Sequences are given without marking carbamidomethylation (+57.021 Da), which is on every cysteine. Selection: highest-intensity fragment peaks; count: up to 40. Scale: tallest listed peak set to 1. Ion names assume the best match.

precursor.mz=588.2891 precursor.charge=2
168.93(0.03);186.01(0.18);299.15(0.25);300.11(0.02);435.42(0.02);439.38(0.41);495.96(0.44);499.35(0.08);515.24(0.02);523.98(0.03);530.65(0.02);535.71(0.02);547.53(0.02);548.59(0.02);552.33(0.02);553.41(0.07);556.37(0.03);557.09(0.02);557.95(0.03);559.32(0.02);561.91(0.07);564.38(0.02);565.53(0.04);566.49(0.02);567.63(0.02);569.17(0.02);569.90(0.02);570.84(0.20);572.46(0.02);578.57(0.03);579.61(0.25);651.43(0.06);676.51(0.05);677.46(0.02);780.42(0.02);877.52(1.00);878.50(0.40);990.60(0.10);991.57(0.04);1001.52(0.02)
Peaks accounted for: [(186.01, "b2"), (299.15, "b3"), (435.42, "y3"), (439.38, "y7^2"), (495.96, "y8^2"), (564.38, "y4"), (579.61, "p-H2O^2"), (651.43, "y5"), (780.42, "y6"), (877.52, "y7"), (878.50, "y7 M+1"), (990.60, "y8"), (991.57, "y8 M+1"), (1001.52, "b9")]
Assignment: GQLPESELM[Oxidation]R (very high, 99%)
Modified residues: oxidation on M9; Elemental formula: C48H82N14O18S; Error: -1.3 ppm; Bonds covered: 7 of 9; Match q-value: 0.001; Protein: Protrudin (Zfyve27, Q3TXX3); Residues: 115-124; Neutral mass: 1174.564 Da; Residues whose order the peaks leave open: G1-Q2, L8-M9

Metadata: Sampled organism(s): Mus musculus. Proteolysis was carried out with trypsin. Instrument for these spectra: LTQ Orbitrap. Fragments were measured at unit resolution, so match them within 0.5 m/z.